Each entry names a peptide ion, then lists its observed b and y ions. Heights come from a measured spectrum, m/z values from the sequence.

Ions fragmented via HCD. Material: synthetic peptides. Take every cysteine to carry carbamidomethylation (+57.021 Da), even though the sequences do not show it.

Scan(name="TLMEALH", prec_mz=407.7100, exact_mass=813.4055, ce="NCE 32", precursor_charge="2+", peakList={156.077: (100, "y1+"), 215.139: (15, "b2+"), 269.161: (18, "y2+"), 340.198: (13, "y3+"), 469.241: (13, "y4+"), 600.281: (31, "y5+"), 713.365: (2, "y6+")})

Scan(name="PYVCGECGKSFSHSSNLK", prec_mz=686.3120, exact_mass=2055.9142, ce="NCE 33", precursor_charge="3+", peakList={147.113: (31, "y1+"), 261.123: (100, "b2+"), 360.192: (23, "b3+"), 461.272: (14, "y4+"), 548.304: (21, "y5+"), 676.325: (21, "y12++"), 685.363: (14, "y6+"), 769.357: (34, "y14++"), 772.395: (29, "y7+"), 849.372: (71, "y15++"), 898.906: (83, "y16++"), 919.463: (9, "y8+"), 980.438: (32, "y17++"), 1006.495: (31, "y9+")})

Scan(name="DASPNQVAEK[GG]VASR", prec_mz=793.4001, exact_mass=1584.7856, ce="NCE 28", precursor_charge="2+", peakList={175.119: (4, "y1+"), 187.071: (6, "b2+"), 262.151: (7, "y2+"), 274.103: (4, "b3+"), 333.188: (14, "y3+"), 432.257: (10, "y4+"), 485.199: (2, "b5+"), 551.304: (1, "y9++"), 608.326: (4, "y10++"), 613.258: (6, "b6+"), 656.852: (100, "y11++"), 674.394: (9, "y5+"), 700.368: (30, "y12++"), 712.326: (8, "b7+"), 783.363: (2, "b8+"), 803.437: (15, "y6+"), 874.474: (57, "y7+"), 973.543: (26, "y8+"), 1101.601: (13, "y9+"), 1154.544: (1, "b10+"), 1215.644: (7, "y10+"), 1253.612: (2, "b11+"), 1312.697: (13, "y11+"), 1399.729: (1, "y12+")})

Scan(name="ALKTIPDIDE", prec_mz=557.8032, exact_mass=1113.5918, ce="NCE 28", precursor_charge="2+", peakList={148.060: (44, "y1+"), 185.128: (9, "b2+"), 263.087: (100, "y2+"), 313.223: (8, "b3+"), 370.221: (6, "b7++"), 376.171: (8, "y3+"), 414.271: (16, "b4+"), 426.763: (5, "b8++"), 484.277: (20, "b9++"), 527.355: (61, "b5+"), 588.251: (80, "y5+"), 624.408: (3, "b6+"), 701.335: (3, "y6+"), 739.435: (34, "b7+"), 852.519: (27, "b8+"), 930.478: (11, "y8+"), 967.546: (19, "b9+")})

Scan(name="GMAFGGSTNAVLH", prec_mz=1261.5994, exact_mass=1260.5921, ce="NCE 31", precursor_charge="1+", peakList={156.077: (100, "y1+"), 260.106: (28, "b3+"), 269.161: (86, "y2+"), 368.229: (36, "y3+"), 439.266: (44, "y4+"), 521.218: (13, "b6+"), 553.309: (39, "y5+"), 608.250: (16, "b7+"), 654.357: (27, "y6+"), 709.297: (10, "b8+"), 741.389: (21, "y7+"), 798.410: (16, "y8+"), 823.340: (18, "b9+"), 855.432: (45, "y9+"), 894.377: (84, "b10+"), 993.446: (38, "b11+"), 1002.500: (22, "y10+"), 1073.537: (18, "y11+"), 1106.530: (23, "b12+")})